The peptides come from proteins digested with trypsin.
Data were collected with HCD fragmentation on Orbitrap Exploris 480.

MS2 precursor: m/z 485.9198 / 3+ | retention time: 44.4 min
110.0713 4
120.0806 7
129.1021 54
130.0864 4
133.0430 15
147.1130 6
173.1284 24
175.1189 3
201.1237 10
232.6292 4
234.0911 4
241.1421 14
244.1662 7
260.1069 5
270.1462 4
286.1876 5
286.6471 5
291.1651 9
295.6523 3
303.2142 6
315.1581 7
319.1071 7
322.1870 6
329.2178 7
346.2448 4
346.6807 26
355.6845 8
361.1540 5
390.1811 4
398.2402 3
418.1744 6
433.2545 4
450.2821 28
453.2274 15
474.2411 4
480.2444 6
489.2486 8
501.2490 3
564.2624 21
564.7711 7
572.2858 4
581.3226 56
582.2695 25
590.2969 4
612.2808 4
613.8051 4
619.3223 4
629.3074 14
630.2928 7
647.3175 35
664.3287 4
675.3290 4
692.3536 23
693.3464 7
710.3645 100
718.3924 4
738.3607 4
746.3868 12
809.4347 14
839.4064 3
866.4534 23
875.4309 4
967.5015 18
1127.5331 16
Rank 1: KTVC(+57.02)TGVEMFRK (confidence 99%)
Modifications: carbamidomethylation on C4
Molecular formula: C62H106N18O18S2
Calculated monoisotopic mass: 1454.7374 Da
Matched intensity: 82%
Cleavages seen: 11 of 11
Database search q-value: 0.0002
Measured neutral mass: 1454.738 Da
Order not shown by the fragments: none
Fragment ions: y_1 147.11 | y_2 303.21 | y_3 450.28 | y_4 581.32 | y_4^2 291.17 | y_5 710.36 | y_5^2 355.68 | y_6 809.43 | y_7 866.45 | y_8 967.50 | y_9 1127.53 | y_10^2 613.81 | y_11^2 664.33 | b_3 329.22 | b_4 489.25 | b_5 590.30 | b_5^2 295.65 | b_6 647.32 | b_7 746.39 | b_8 875.43 | y_1-H2O 129.10 | y_1-NH3 130.09 | y_2-NH3 286.19 | y_3-NH3 433.25 | y_5-H2O 692.35 | y_5-H2O^2 346.68 | b_5-H2O 572.29 | b_5-H2O^2 286.65 | b_6-H2O 629.31 | b_6-NH3 630.29 | b_6-H2O^2 315.16 | a_6 619.32 | a_7 718.39 | parent-NH3^3 480.24 | internal TV-CO 173.13 | internal TV 201.12 | internal VC(+57.02) 260.11 | internal C(+57.02)TG 319.11 | internal TVC(+57.02) 361.15 | internal VC(+57.02)TG 418.17 | internal EMFR 564.26 | Imm-F 120.08 | Imm-C(cam) 133.04